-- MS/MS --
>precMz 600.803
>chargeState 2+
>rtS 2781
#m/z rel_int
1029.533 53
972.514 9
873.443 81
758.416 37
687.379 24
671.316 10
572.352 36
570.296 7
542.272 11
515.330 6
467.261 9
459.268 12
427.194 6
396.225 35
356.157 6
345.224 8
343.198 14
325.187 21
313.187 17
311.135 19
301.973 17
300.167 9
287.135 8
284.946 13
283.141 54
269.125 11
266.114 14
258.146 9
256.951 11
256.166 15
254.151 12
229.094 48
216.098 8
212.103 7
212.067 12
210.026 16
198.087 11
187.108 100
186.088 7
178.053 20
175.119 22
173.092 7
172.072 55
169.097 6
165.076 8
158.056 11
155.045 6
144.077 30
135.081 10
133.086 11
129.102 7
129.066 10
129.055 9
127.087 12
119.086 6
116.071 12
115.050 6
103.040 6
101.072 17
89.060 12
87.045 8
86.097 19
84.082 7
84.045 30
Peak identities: y1 (175.119), y3 (345.224), y4 (459.268), y5 (572.352), y6 (687.379), y7 (758.416), y8 (873.443), y9 (972.514), y10 (1029.533), b1 (172.072), b2 (229.094), b2-NH3 (212.067), b3-NH3 (311.135), a1 (144.077), a3 (300.167), imm Q-NH3 (84.045), imm L/I (86.097), imm Q (101.072)
Possible identities: {"[Carbamyl]-QGVDADINGLR": "more likely than not"}

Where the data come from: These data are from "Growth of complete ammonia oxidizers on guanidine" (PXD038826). The sample derives from Candidatus Nitrospira inopinata. The peptides come from proteins digested with trypsin. For these measurements the instrument was Q Exactive HF and fragmentation was done by HCD.